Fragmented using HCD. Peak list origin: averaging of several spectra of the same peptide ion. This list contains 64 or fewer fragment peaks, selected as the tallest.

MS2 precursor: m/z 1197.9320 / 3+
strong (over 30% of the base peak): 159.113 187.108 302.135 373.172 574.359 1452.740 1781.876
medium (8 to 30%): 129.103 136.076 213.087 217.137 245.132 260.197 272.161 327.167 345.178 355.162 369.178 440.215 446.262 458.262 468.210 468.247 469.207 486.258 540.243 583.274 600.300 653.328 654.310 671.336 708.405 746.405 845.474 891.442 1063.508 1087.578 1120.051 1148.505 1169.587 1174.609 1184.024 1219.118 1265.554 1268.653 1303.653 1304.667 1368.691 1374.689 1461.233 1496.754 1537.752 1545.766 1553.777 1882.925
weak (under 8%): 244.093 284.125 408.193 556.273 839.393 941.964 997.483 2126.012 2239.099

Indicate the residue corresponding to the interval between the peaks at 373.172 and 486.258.
The observed gap, 113.086, agrees with the residue mass of leucine or isoleucine (L/I), 113.084.

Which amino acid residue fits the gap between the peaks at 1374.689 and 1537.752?
Gap 163.063: tyrosine (Y), residue mass 163.063.

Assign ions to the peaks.
260.197 → y2
446.262 → y4
574.359 → y5
746.405 → y7
845.474 → y8
1087.578 → y11
1174.609 → y12
1303.653 → y13
1374.689 → y14
1537.752 → y15
1781.876 → y17
891.442 → y17(2+)
1882.925 → y18
941.964 → y18(2+)
2126.012 → y20
1063.508 → y20(2+)
2239.099 → y21
1120.051 → y21(2+)
1169.587 → y22(2+)
1219.118 → y23(2+)
1268.653 → y24(2+)
1368.691 → y26(2+)
1461.233 → y28(2+)
1496.754 → y29(2+)
1553.777 → y30(2+)
187.108 → b2
302.135 → b3
373.172 → b4
486.258 → b5
600.300 → b6
671.336 → b7
129.103 → y1-H2O
997.483 → y19-NH3(2+)
284.125 → b3-H2O
355.162 → b4-H2O
468.247 → b5-H2O
583.274 → b6-NH3
653.328 → b7-H2O
654.310 → b7-NH3
839.393 → b9-NH3
159.113 → a2
345.178 → a4
458.262 → a5
217.137 → internal PF-CO
244.093 → internal DQ
245.132 → internal PF
327.167 → internal QTP
408.193 → internal PFY
136.076 → immonium Y
1304.667 → y13+i

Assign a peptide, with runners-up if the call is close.
SVDAINAGQEAVVVLDQTPFYAESGGQVGDKGELK
Certainty: 99%
Competing matches: none

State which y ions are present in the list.
y2, y4, y5, y7, y8, y11, y12, y13, y14, y15, y17, y18, y20, y21, y22, y23, y24, y26, y28, y29 and y30.

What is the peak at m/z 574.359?
The signal at m/z 574.359 is annotated y5: the last 5 residues (KGELK), charge 1+.

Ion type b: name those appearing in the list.
b2, b3, b4, b5, b6 and b7.